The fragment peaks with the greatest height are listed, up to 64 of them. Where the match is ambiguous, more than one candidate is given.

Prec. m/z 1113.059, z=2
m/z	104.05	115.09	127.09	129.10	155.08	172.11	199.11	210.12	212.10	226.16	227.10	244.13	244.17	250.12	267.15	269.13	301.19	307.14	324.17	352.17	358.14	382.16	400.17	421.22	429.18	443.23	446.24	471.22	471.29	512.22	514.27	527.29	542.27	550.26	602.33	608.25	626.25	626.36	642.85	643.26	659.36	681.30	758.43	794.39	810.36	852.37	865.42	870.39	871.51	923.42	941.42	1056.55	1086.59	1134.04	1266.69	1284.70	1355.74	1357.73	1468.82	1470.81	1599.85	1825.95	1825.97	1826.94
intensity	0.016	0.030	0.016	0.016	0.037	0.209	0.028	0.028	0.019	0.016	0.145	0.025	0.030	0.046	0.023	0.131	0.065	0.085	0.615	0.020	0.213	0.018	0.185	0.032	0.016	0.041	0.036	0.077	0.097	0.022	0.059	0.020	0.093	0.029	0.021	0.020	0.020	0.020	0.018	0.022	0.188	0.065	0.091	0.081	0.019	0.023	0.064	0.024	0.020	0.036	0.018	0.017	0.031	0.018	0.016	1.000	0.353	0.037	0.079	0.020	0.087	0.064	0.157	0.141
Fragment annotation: 244.17 -> y2, 301.19 -> y3, 471.29 -> y5, 602.33 -> y6, 659.36 -> y7, 758.43 -> y8, 871.51 -> y9, 1086.59 -> y11, 1284.70 -> y13, 642.85 -> y13++, 1355.74 -> y14, 1468.82 -> y15, 1599.85 -> y16, 1825.95 -> y18, 212.10 -> b3, 269.13 -> b4, 400.17 -> b5, 626.25 -> b7, 870.39 -> b9, 941.42 -> b10, 129.10 -> y1-H2O, 226.16 -> y2-H2O, 1266.69 -> y13-H2O, 382.16 -> b5-H2O, 608.25 -> b7-H2O, 852.37 -> b9-H2O, 923.42 -> b10-H2O, 127.09 -> internal GP-CO, 155.08 -> internal GP, 199.11 -> internal PT, 227.10 -> internal PE, 358.14 -> internal MPE, 471.22 -> internal PEML, 512.22 -> internal PGMPE, 527.29 -> internal PTSQI, 542.27 -> internal PEMLA, 643.26 -> internal PGMPEM, 104.05 -> immonium M
Candidate: GGPGMPEMLAPTSQIVGMGLGPK
Confidence: high, 99%
Other candidates: none found
Modified residues: none
Calculated mass: 2224.1054 Da
Intensity explained: 64%
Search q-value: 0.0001
From protein: Dihydroxy-acid dehydratase (ilvD, P51785)

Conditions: Taxonomy: Bacillus subtilis subsp. subtilis str. 168. Experimental condition: strain: 168. Cleavage enzyme: trypsin. For these measurements the instrument was Q Exactive.